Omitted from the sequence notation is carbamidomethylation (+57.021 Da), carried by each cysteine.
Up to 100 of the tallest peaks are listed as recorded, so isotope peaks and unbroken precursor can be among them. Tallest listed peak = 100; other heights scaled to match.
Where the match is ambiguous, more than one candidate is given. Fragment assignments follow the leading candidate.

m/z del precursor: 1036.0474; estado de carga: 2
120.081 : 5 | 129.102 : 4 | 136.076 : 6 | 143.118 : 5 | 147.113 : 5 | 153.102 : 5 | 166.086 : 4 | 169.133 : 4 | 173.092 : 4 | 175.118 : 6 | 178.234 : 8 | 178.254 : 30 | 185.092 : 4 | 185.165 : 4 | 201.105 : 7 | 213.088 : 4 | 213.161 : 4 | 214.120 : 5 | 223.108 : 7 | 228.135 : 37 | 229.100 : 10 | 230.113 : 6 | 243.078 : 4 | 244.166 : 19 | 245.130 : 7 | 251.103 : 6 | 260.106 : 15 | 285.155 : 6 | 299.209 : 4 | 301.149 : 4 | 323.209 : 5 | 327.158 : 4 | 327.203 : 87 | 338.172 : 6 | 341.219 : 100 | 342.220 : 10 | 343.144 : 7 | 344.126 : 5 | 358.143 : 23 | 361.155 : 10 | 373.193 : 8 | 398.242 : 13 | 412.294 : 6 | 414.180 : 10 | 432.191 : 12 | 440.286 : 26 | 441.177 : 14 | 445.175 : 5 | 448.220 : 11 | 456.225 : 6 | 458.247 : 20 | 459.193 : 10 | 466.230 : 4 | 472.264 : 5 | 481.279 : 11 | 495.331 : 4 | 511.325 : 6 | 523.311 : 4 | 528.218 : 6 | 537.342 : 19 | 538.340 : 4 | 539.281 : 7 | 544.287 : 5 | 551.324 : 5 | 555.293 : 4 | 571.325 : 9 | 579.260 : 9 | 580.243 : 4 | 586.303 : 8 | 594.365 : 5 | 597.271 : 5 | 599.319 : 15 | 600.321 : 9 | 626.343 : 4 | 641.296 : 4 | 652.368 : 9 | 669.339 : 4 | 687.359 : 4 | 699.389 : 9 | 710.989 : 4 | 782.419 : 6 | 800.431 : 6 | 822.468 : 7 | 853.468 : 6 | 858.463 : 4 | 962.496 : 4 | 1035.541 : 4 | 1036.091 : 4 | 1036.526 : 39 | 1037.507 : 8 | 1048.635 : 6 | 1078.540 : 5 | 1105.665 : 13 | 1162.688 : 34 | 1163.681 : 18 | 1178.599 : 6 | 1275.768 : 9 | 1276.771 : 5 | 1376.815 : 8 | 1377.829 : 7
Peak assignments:
- y1-H2O, 129.102
- imm(Y), 136.076
- y1, 147.113
- a2, 223.108
- internal IGG, 228.135
- y2, 244.166
- b2, 251.103
- internal IGGG, 285.155
- y3-H2O, 323.209
- y3, 341.219
- y3 M+1, 342.220
- internal PME, 358.143
- y4, 440.286
- internal SPME, 445.175
- internal PMET, 459.193
- y5, 537.342
- y5 M+1, 538.340
- y6, 652.368
- y10, 1048.635
- y11, 1105.665
- y12, 1162.688
- y13, 1275.768
- y13 M+1, 1276.771
- y14, 1376.815
- y14 M+1, 1377.829
First choice: SYSPMETIGGGIIIDPVPPK [secure, 99%]
Modified residues: none | Elemental formula: C94H151N21O29S | Calculated mass: 2070.0707 Da | Taxon: Moorella thermoacetica | Precursor neutral mass: 2070.080 Da | Order not shown by the fragments: S1-Y2, S3-E6, G11-I14

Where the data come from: Sample source (organism): Moorella thermoacetica ATCC 39073. Sample conditions: strain: ATCC 39073. Enzyme: trypsin. Which instrument and fragmentation? Orbitrap Fusion Lumos and HCD.